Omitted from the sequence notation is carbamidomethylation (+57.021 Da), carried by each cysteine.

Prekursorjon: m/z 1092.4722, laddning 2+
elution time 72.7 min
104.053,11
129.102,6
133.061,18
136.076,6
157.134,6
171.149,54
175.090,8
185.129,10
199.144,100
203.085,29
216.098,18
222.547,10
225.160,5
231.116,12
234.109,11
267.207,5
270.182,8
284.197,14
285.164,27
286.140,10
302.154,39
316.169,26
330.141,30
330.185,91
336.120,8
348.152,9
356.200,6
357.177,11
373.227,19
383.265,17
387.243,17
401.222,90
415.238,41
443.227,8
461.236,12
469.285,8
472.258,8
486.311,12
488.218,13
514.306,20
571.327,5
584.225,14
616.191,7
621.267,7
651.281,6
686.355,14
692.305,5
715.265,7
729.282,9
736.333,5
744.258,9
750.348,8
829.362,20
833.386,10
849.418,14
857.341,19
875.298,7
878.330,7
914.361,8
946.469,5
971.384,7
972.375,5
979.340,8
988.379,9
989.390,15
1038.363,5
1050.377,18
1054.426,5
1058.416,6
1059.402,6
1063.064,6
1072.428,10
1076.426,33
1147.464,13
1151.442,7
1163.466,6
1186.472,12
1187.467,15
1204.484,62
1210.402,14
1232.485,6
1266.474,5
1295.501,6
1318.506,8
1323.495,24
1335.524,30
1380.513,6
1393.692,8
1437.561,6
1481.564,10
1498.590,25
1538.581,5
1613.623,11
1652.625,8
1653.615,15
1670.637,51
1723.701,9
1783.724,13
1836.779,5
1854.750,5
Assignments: 133.061 -> y1 +N, 234.109 -> y2 +T, 348.152 -> y4 +GG, 461.236 -> y5 +I, 621.267 -> y6 +C, 692.305 -> y7 +A, 829.362 -> y8 +H, 989.390 -> y9 +C, 1076.426 -> y10 +S, 1147.464 -> y11 +A, 1204.484 -> y12 +G, 1335.524 -> y13 +M, 1498.590 -> y14 +Y, 1613.623 -> y15 +D, 1670.637 -> y16 +G, 1783.724 -> y17 +L, 1854.750 -> y18 +A, 199.144 -> b2 +VV, 330.185 -> b3 +M, 401.222 -> b4 +A, 514.306 -> b5 +L, 571.327 -> b6 +G, 686.355 -> b7 +D, 849.418 -> b8 +Y, 1723.701 -> b16, 1836.779 -> b17 +I, 216.098 -> y2-18, 330.141 -> y4-18, 443.227 -> y5-18, 971.384 -> y9-18, 972.375 -> y9-17, 1058.416 -> y10-18, 1059.402 -> y10-17, 1186.472 -> y12-18, 1187.467 -> y12-17, 1318.506 -> y13-17, 1481.564 -> y14-17, 1652.625 -> y16-18, 1653.615 -> y16-17, 171.149 -> a2, 373.227 -> a4, 486.311 -> a5, 157.134 -> internal AL-28, 175.090 -> internal MA-28, 185.129 -> internal AL, 203.085 -> internal MA, 231.116 -> internal VM, 286.140 -> internal LGD, 302.154 -> internal VMA, 316.169 -> internal MAL, 336.120 -> internal GDY, 357.177 -> internal ALGD, 415.238 -> internal VMAL, 104.053 -> immonium M, 136.076 -> immonium Y
Ranking:
- VVMALGDYMGASCHACIGGTN	99%
Chemical formula: C89H142N26O30S4
Mass error: +1.4 ppm
Intensity explained: 73%
Backbone bonds with an ion: 18 of 20
Source protein: Eukaryotic initiation factor 4A-I (EIF4A1, P60842)
Location: 119-139
Measured neutral mass: 2182.930 Da
Stretches of unproven order: none

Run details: The sample is from Homo sapiens. Recorded for this sample: material: bladder tissue; method: LC-MS/MS, Q Exactive HF. Peptide fragmentation: HCD.